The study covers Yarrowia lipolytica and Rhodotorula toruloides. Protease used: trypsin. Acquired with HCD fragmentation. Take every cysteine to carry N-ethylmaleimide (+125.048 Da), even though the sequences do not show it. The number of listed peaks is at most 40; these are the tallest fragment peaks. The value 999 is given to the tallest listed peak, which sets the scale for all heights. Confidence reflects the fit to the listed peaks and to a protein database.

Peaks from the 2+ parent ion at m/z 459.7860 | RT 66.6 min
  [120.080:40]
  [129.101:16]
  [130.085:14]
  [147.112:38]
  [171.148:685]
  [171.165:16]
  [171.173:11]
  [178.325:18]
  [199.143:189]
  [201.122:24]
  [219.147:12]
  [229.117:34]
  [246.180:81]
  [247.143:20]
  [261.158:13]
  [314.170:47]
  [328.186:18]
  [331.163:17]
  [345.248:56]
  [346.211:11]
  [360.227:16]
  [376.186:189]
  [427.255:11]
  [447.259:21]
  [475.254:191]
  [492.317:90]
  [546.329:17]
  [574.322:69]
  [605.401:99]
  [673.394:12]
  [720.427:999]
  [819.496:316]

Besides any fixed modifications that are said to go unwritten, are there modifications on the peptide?
No reportable modification.

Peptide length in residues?
The peptide has 8 residues.

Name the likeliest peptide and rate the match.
{"VVDIFVVK": "99%"}

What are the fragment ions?
y1 at 147.112, y2 at 246.180, y3 at 345.248, y4 at 492.317, y5 at 605.401, y6 at 720.427, y7 at 819.496, b2 at 199.143, b3 at 314.170, b4 at 427.255, b5 at 574.322, b6 at 673.394, y1-H2O at 129.101, y1-NH3 at 130.085, a2 at 171.148, a5 at 546.329, int(DI-CO) at 201.122, int(FV-CO) at 219.147, int(DI) at 229.117, int(FV) at 247.143, int(IF) at 261.158, int(VDI) at 328.186, int(FVV) at 346.211, int(IFV) at 360.227, int(DIF) at 376.186, int(VDIF) at 475.254, F immonium at 120.080

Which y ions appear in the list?
y1, y2, y3, y4, y5, y6 and y7.

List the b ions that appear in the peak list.
b2, b3, b4, b5 and b6.

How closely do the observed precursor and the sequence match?
Referenced to the computed m/z of 459.7866, the error is -1.3 ppm.